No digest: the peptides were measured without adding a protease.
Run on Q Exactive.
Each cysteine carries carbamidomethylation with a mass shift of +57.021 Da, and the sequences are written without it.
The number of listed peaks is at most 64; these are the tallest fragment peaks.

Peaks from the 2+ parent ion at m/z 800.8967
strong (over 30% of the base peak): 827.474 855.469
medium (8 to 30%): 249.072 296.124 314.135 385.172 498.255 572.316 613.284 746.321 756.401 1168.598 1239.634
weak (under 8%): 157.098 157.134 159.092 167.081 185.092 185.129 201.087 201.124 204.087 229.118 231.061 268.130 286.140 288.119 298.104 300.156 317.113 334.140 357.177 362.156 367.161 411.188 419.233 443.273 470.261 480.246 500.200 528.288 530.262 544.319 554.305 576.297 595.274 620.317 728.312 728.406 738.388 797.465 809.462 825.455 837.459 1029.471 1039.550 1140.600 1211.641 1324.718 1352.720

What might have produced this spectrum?
RSQVTPSVPSEALDD
Assignment confidence: almost certain

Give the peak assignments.
int(PS-CO)	157.098
int(AL-CO)	157.134
int(PS-H2O)	167.081
int(PS)	185.092
int(AL)	185.129
int(EA)	201.087
int(VT)	201.124
int(LD)	229.118
y2-H2O	231.061
y2	249.072
int(TPS-H2O)	268.130
int(TPS)	286.140
int(SEA)	288.119
int(PSE-H2O)	296.124
int(ALD)	300.156
int(PSE)	314.135
y3	362.156
int(PSEA)	385.172
b8-H2O 2+	419.233
int(PSEAL)	498.255
a5	544.319
b5-H2O	554.305
b5	572.316
int(PSEALD)	613.284
b12 2+	620.317
y7-H2O	728.312
a7	728.406
b7-H2O	738.388
y7	746.321
b7	756.401
a8	827.474
b8-H2O	837.459
b8	855.469
y10	1029.471
b10	1039.550
a11	1140.600
b11	1168.598
a12	1211.641
b12	1239.634
a13	1324.718
b13	1352.720

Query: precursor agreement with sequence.
The mass error is +3.0 ppm, as the calculated m/z is 800.8943.

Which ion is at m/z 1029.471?
m/z 1029.471, ion y10, the last 10 residues (PSVPSEALDD), charge 1+.

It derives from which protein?
Low-density lipoprotein receptor-related protein 10 (Lrp10, Q7TQH7, Mus musculus), residues 580 to 594; the same sequence is also encoded elsewhere (other genes: 2).

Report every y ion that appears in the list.
y2, y3, y7 and y10.